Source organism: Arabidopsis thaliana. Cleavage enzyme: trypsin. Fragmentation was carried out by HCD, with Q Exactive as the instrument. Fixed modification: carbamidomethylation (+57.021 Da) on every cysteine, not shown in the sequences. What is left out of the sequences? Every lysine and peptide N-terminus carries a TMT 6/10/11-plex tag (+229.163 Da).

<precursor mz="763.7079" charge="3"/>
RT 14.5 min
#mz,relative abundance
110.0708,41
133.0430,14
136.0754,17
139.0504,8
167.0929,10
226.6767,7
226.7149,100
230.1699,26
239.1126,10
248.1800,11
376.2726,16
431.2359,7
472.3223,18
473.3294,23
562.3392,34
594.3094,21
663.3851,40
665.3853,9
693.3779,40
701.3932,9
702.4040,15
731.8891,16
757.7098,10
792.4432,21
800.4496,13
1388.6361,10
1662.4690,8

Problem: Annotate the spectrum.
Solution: 376.2726 is y1 +K, 562.3392 is y3 +GE, 663.3851 is y4 +T, 800.4496 is y5 +H, 594.3094 is b4, 693.3779 is b5 +V, 792.4432 is b6 +V, 1388.6361 is b11, 665.3853 is a5, 757.7098 is parent-H2O(3+), 239.1126 is int TH, 110.0708 is imm H, 133.0430 is imm C(cam), 136.0754 is imm Y, 230.1699 is cleaved tag

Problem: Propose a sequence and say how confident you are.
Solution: GSYGVVCSAYDTHTGEK
Confidence: 99%
Other contenders: n/a

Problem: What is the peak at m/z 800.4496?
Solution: m/z 800.4496 is labelled y5, which refers to the last 5 residues (HTGEK), charge 1+.

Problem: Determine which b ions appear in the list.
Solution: b4, b5, b6 and b11.